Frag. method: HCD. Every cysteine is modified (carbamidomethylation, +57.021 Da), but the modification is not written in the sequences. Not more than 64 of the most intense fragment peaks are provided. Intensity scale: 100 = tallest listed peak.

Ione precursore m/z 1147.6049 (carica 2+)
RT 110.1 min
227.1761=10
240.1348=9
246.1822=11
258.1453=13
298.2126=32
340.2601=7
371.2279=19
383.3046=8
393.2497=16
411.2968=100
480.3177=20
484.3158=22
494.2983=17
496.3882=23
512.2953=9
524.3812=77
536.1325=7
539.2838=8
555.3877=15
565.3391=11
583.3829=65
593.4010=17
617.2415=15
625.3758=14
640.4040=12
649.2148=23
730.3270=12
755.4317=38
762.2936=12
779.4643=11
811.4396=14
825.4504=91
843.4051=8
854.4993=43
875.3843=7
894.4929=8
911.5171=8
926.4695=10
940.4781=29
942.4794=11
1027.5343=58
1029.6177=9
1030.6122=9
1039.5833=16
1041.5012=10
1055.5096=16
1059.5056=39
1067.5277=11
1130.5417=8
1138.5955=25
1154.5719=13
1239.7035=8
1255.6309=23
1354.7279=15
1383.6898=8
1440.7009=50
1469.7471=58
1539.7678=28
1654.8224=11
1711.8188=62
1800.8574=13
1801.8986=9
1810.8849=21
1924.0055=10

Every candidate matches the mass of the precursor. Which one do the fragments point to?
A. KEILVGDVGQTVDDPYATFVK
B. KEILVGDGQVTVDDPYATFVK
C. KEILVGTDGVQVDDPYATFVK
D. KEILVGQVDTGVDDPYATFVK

Best fit: A

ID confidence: 0.99
Assigned peaks: 825.4504 y7+, 583.3829 b5+, 1711.8188 y16+, 1469.7471 b14+, 1440.7009 y13+, 854.4993 b8+, 755.4317 b7+, 940.4781 y8+, 1539.7678 y14+, 1138.5955 prec-H2O++, 1255.6309 y11+, 484.3158 b4+, 1810.8849 y17+, 371.2279 b3+, 494.2983 y4+, 1039.5833 b10+, 393.2497 y3+, 1055.5096 y9+, 555.3877 a5+, 1354.7279 b13+, 1154.5719 y10+, 258.1453 b2+, 640.4040 b6+, 565.3391 y5+, 942.4794 b18-H2O++, 1654.8224 y15+, 246.1822 y2+, 1924.0055 y18+, 227.1761 internal IL, 240.1348 b2-H2O+, 894.4929 b9-NH3+, 1239.7035 b12+, 911.5171 b9+, 1383.6898 y12+